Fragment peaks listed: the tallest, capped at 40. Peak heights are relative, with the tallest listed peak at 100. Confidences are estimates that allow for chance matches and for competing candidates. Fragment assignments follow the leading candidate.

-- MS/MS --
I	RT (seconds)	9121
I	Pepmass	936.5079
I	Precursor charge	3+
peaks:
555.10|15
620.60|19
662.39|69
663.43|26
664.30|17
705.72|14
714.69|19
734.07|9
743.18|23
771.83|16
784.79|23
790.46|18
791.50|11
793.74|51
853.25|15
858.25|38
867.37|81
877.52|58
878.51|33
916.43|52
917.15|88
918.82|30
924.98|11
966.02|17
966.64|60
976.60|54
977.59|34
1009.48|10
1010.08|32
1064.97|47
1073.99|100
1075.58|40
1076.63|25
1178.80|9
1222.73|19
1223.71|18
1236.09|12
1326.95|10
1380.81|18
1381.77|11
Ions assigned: 1073.99 b19^2; 662.39 y5; 966.64 b7; 877.52 y7; 976.60 y8; 916.43 b16^2; 793.74 b14^2 or y22^3; 1075.58 y9; 858.25 b15-H2O^2; 977.59 y8 13C; 878.51 y7 13C; 663.43 y5 13C; 1076.63 y9 13C; 743.18 b13^2; 1222.73 y10; 714.69 b12^2; 620.60 b10^2; 1223.71 y10 13C; 790.46 y6; 1380.81 y12; 966.02 b17^2; 555.10 b9^2; 1236.09 b22^2; 1381.77 y12 13C; 791.50 y6 13C; 1009.48 b18^2; 734.07 b13-H2O^2; 1178.80 b21^2
Candidate sequences:
  (+229.16)-SLRPSPVAAMSTGTFVVSQPLNYR - almost certain
PTMs: a TMT 6/10/11-plex tag on the N-terminus
Elemental formula: C122[13C]4H204N33[15N]O36S
Organism: Homo sapiens
Observed mass: 2806.502 Da
Order not shown by the fragments: S1-V7, S11-T12, P20-L21, Y23-R24

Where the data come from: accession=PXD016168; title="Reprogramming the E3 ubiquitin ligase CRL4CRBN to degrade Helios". The sample was obtained from Homo sapiens. Recorded for this sample: run type: fraction series; strain: Jurkat; material: cells; health: T-cell acute lymphoblastic leukemia cell line; time: 4 hours; tmt channels: vehicle (DMSO) x3, ALV1 1 µM, ALV2 1 µM; fraction: 10. The digestion used trypsin. Instrument and fragmentation method: Orbitrap Fusion Lumos, CID. Fragments were measured at unit resolution, so match them within 0.5 m/z.